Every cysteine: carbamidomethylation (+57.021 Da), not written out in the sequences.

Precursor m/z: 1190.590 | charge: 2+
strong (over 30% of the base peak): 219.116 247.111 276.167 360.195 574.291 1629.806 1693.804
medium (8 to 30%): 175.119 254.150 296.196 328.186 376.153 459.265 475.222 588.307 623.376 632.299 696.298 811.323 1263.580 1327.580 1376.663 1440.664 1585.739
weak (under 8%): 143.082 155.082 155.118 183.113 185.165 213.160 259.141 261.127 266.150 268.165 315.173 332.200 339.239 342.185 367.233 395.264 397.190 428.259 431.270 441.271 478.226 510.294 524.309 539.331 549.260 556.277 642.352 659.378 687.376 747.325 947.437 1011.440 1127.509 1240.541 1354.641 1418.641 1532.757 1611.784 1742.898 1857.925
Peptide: M[Oxidation]VLVDLPGVISTQTVDM[Oxidation]ASDTR
Match confidence: almost certain, 99%
Runners-up: -
Theoretical neutral mass: 2379.1662 Da
Intensity explained: 84%
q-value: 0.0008
Residues the ladder does not order: M1-V2, P7-V9, T12-Q13, T14-V15, S19-D20
Peak annotations: 175.12 -> y1, 276.17 -> y2, 478.23 -> y4, 549.26 -> y5, 696.30 -> y6, 811.32 -> y7, 1011.44 -> y9, 1240.54 -> y11, 1327.58 -> y12, 1440.66 -> y13, 1693.80 -> y16, 247.11 -> b2, 360.20 -> b3, 459.27 -> b4, 574.29 -> b5, 687.38 -> b6, 259.14 -> y2-NH3, 632.30 -> y6-CH4SO, 747.33 -> y7-CH4SO, 947.44 -> y9-CH4SO, 1263.58 -> y12-CH4SO, 1376.66 -> y13-CH4SO, 1532.76 -> y15-CH4SO, 1629.81 -> y16-CH4SO, 1742.90 -> y17-CH4SO, 1857.93 -> y18-CH4SO, 183.11 -> b2-CH4SO, 296.20 -> b3-CH4SO, 342.19 -> b3-H2O, 395.26 -> b4-CH4SO, 510.29 -> b5-CH4SO, 556.28 -> b5-H2O, 623.38 -> b6-CH4SO, 219.12 -> a2, 332.20 -> a3, 431.27 -> a4, 659.38 -> a6, 155.08 -> int. PG, 185.17 -> int. VL-CO, 213.16 -> int. VL, 254.15 -> int. PGV, 268.17 -> int. LPG, 328.19 -> int. LVD, 367.23 -> int. LPGV, 441.27 -> int. LVDL

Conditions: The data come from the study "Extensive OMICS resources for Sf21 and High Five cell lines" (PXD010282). The study covers Spodoptera frugiperda and Trichoplusia ni. The protease used was trypsin. Charge deconvolution was applied to those fragments whose charge was readable.